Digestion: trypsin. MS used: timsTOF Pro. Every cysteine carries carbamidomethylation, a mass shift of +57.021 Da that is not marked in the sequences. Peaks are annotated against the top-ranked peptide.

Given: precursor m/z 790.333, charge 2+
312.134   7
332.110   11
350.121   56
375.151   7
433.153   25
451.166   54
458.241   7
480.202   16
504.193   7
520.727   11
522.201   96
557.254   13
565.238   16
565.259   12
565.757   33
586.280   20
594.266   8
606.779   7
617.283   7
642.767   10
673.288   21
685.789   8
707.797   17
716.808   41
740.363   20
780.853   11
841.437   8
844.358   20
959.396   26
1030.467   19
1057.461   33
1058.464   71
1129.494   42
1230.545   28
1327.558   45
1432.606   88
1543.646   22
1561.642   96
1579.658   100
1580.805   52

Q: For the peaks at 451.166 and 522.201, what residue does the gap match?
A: gap=71.035; residue=alanine (A); residue mass=71.037

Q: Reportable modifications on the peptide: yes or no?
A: Negative.

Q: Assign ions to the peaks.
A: 350.12 is y3 +DSE | 451.17 is y4 +T | 522.20 is y5 +A | 586.28 is b5 | 844.36 is b7 +EE | 959.40 is b8 +D | 480.20 is b8++ | 1058.46 is b9 +V | 1129.49 is b10 +A | 565.26 is b10++ | 1230.55 is b11 +T | 673.29 is b12++ +D | 1432.61 is b13 +S | 716.81 is b13++ | 332.11 is y3-H2O | 433.15 is y4-H2O | 504.19 is y5-H2O | 520.73 is b9-H2O++ | 606.78 is b11-H2O++ | 1327.56 is b12-H2O | 707.80 is b13-H2O++ | 1030.47 is a9 | 1579.66 is prec | 375.15 is int. ATDS

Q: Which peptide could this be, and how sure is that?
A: KAQEEEEDVATDSE (prob. 99%)

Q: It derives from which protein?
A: Protein YRO2 (YRO2, P38079), residues 331 to 344.